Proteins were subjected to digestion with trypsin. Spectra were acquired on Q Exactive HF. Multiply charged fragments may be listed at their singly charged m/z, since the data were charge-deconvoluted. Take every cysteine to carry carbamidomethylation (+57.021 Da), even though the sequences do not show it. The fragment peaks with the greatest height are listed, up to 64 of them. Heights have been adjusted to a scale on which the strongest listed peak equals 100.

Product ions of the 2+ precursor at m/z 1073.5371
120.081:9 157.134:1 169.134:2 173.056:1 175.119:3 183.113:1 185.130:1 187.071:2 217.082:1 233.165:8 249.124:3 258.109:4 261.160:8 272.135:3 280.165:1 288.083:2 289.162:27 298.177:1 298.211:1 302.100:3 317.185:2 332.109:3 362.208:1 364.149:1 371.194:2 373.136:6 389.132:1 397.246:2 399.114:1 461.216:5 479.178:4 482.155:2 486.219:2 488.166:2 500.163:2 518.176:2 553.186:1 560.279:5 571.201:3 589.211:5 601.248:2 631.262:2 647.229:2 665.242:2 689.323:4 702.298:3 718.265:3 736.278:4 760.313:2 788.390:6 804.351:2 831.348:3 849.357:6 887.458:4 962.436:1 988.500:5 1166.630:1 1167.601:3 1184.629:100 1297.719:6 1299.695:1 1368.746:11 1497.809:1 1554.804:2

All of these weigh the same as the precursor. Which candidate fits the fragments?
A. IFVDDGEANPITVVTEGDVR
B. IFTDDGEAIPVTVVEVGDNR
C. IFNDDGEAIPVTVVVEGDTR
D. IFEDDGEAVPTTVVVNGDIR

B
Matching the b and y ions to the spectrum gives 3 for A, 17 for B, 2 for C and 2 for D.

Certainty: 99%
Explained peaks: y1 (175.119), y2 (289.162), y4 (461.216), y5 (560.279), y6 (689.323), y7 (788.390), y8 (887.458), y9 (988.500), y11 (1184.629), y12 (1297.719), y13 (1368.746), y14 (1497.809), y15 (1554.804), b2 (261.160), b3 (362.208), b8 (849.357), b9 (962.436), y2-17 (272.135), y11-18 (1166.630), y11-17 (1167.601), b7-18 (760.313), b8-18 (831.348), a2 (233.165), int. AI-28 (157.134), int. DG (173.056), int. AI (185.130), int. GE (187.071), int. TD (217.082), int. FT (249.124), int. GEA (258.109), int. PVT-18 (280.165), int. DDG (288.083), int. PVT (298.177), int. DGE (302.100), int. TDD (332.109), int. FTD (364.149), int. GEAI (371.194), int. DGEA (373.136), int. TDDG (389.132), int. PVTV (397.246), int. FTDD (479.178), F immonium (120.081)